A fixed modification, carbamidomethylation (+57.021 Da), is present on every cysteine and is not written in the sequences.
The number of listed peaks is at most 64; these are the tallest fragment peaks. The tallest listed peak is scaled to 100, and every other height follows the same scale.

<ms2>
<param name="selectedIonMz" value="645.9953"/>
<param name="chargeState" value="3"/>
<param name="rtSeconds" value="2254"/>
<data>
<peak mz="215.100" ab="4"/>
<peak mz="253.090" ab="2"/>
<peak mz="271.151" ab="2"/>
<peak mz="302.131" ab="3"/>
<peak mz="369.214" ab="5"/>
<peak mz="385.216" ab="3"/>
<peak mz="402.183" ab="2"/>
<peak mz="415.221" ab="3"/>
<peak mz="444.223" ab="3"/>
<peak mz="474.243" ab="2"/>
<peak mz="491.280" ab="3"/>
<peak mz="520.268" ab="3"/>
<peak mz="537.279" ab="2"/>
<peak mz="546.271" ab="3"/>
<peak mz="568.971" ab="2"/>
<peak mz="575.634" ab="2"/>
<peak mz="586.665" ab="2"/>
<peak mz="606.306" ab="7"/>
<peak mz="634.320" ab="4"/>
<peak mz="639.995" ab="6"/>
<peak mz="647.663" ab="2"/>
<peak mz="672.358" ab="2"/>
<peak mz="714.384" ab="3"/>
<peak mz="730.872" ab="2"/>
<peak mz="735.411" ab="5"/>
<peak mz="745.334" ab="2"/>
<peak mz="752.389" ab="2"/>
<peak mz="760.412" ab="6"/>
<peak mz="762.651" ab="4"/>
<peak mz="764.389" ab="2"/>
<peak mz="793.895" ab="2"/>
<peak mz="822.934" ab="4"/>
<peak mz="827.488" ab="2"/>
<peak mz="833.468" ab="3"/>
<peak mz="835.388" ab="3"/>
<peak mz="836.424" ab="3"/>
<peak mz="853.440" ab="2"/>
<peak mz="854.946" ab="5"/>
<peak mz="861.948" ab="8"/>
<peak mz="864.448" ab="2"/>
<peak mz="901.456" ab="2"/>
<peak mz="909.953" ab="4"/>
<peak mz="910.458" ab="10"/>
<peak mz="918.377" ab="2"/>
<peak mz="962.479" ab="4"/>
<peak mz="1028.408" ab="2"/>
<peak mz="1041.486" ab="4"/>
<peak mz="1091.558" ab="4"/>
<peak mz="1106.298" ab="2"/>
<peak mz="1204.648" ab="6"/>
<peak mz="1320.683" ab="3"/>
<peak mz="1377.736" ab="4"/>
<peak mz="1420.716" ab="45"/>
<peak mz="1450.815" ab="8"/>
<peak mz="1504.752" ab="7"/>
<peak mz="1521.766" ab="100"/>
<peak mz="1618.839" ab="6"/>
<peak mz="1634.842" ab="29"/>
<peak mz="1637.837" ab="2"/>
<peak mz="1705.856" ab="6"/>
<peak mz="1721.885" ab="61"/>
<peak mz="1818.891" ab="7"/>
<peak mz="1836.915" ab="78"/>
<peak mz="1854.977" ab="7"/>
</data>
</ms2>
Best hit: VDSLTTDIEEVKDSAVSK
Confidence: 99%
Modified residues: none; Elemental formula: C81H138N20O34; Precursor mass error: -2.3 ppm; Bond coverage: 10 of 17; Taxon: Flavobacterium johnsoniae; Order not fixed by the main ion series: T6-D7, V11-K12, S14-K18
Explained peaks: b2 215.100; b3 302.131; b4 415.221; y5 491.280; y10-H2O^2+ 537.279; y6 606.306; p-H2O^3+ 639.995; y14-H2O^2+ 752.389; y8 833.468; y17-H2O^2+ 909.953; y17-NH3^2+ 910.458; y10 1091.558; y11 1204.648; y13 1420.716; y14-NH3 1504.752; y14 1521.766; y15 1634.842; y16 1721.885; y17-H2O 1818.891; y17 1836.915

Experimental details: The sample originates from Flavobacterium johnsoniae. enzyme=trypsin. The measurements were made on timsTOF Pro.